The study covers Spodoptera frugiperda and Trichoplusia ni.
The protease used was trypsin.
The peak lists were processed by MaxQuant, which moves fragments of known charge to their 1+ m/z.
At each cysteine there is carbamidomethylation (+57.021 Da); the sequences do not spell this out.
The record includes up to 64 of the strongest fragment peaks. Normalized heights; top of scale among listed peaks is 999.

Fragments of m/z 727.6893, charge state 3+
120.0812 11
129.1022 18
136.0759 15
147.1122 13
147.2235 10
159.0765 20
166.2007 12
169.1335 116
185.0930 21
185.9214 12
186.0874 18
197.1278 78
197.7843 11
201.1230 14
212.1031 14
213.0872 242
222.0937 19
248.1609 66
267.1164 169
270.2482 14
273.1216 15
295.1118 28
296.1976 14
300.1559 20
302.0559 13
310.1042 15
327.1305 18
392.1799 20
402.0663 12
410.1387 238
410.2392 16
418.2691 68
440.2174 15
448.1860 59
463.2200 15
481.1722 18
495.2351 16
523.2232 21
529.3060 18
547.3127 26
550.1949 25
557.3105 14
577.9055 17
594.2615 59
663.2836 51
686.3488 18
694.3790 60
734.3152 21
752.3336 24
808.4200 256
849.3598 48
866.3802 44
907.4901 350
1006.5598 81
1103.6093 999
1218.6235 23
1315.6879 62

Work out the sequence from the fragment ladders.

Taking the precursor at m/z 727.6893 with its charge of 3+, we get a neutral mass of 2180.046 Da.

y ladder, starting at 19.018 for water plus a proton, read from the C-terminus:
y1 147.1122: +128.0944 = K
y2 248.1609: +101.0487 = T
y4 418.2691: +170.1082 = possibly A + V, or G + L/I
y5 547.3127: +129.0436 = E
y6 694.3790: +147.0663 = F
y7 808.4200: +114.0410 = N
y8 907.4901: +99.0701 = V
y9 1006.5598: +99.0697 = V
y10 1103.6093: +97.0495 = P
y11 1218.6235: +115.0142 = D
y12 1315.6879: +97.0644 = P
Step from the final y ion to the whole peptide (MH+): 865.37 = residues not identified by this step

b ladder from the N-terminus, baseline proton = 1.007:
b2 295.1118: +294.1045 = possibly F + M(+15.99), or M + Y
b3 410.1387: +115.0269 = D
b4 523.2232: +113.0845 = L/I
b5 594.2615: +71.0383 = A
b7 752.3336: +158.0721 = possibly A + S, or G + T
b8 866.3802: +114.0466 = N

The steps fix <gap 294.1045>DLA<gap 158.0721>NPDPVVNFE<gap 170.1082>TK, where a mass stands for residues that they leave open. L is written for L/I.

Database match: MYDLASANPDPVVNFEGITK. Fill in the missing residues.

294.1045: MY, 294.104 by calculation
158.0721: SA, 158.069 by calculation
170.1082: GI, 170.106 by calculation
The whole peptide comes to 2180.046 Da, against 2180.046 measured.

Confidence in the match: high
Fragment annotation:
1103.6093 y10
907.4901 y8
808.4200 y7
213.0872 internal PD
410.1387 b3
267.1164 a2
169.1335 internal PV-CO
1006.5598 y9
197.1278 internal PV
418.2691 y4
248.1609 y2
1315.6879 y12
694.3790 y6
448.1860 internal NFEG
594.2615 b5
663.2836 b6-H2O
866.3802 b8
295.1118 b2
547.3127 y5
752.3336 b7
1218.6235 y11
523.2232 b4
734.3152 b7-H2O
185.0930 internal PD-CO
159.0765 internal AS
300.1559 internal DLA
392.1799 internal YDL
686.3488 internal PVVNFE
327.1305 internal NPD
529.3060 y5-H2O
129.1022 y1-H2O
186.0874 internal AN
410.2392 internal PVVN
463.2200 internal YDLA
136.0759 imm Y
273.1216 internal SAN
296.1976 internal PVV
201.1230 y4-NH3^2+
557.3105 internal PVVNF
212.1031 internal NP
147.1122 y1
120.0812 imm F